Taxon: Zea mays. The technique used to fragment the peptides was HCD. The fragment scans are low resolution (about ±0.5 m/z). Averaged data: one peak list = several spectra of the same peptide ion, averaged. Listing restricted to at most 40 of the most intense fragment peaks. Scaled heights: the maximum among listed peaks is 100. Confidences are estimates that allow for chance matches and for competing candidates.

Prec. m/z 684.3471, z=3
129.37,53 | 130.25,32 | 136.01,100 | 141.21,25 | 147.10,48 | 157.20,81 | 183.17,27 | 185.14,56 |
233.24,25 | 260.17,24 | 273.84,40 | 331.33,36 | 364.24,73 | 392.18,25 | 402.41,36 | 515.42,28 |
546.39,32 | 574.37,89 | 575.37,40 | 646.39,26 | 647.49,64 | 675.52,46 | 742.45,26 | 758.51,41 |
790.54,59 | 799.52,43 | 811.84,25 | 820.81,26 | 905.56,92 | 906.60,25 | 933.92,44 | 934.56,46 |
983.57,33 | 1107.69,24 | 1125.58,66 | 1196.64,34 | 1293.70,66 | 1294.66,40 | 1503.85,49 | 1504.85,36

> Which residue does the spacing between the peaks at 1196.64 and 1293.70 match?
Between the peaks lies a gap of 97.06, matching proline (P), for which the residue mass is 97.05.

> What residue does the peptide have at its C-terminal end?
Lysine, symbol K.

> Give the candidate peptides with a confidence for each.
LAPEHPLPAGYDDC[+57.0215]LAALK, probability 99%

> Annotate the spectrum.
147.10 -> y1, 260.17 -> y2, 331.33 -> y3, 402.41 -> y4, 515.42 -> y5, 675.52 -> y6, 790.54 -> y7, 905.56 -> y8, 1125.58 -> y10, 1196.64 -> y11, 1293.70 -> y12, 647.49 -> y12^2+, 1503.85 -> y14, 820.81 -> y15^2+, 933.92 -> y17^2+, 185.14 -> b2, 758.51 -> b7, 983.57 -> b10, 1107.69 -> y10-H2O, 811.84 -> y15-H2O^2+, 157.20 -> a2, 136.01 -> Imm-Y, 906.60 -> y8 13C, 1294.66 -> y12 13C, 1504.85 -> y14 13C

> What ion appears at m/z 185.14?
The peak at m/z 185.14 is assigned to b2, which represents the first 2 residues (LA), charge 1+.

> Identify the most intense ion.
The peak at m/z 136.01 is the ion Imm-Y, which here means the immonium ion of tyrosine.

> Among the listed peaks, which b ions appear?
b2, b7 and b10.